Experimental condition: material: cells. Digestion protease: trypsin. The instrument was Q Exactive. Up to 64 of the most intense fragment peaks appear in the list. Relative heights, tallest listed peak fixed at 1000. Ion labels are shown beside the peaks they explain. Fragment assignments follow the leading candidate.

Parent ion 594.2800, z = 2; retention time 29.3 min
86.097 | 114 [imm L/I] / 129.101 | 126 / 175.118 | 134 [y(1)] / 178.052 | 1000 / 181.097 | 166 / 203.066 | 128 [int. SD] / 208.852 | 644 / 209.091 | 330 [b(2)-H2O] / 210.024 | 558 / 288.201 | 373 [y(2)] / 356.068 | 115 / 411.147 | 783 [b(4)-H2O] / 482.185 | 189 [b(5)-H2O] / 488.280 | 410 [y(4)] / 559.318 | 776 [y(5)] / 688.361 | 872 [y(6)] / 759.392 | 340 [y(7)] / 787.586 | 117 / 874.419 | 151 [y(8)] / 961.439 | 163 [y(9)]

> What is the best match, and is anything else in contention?
EPSDAEAAELR
Assignment confidence: high, 99%
Alternative assignments: n/a

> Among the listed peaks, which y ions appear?
y1, y2, y4, y5, y6, y7, y8 and y9.

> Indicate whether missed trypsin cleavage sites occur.
No missed cleavages.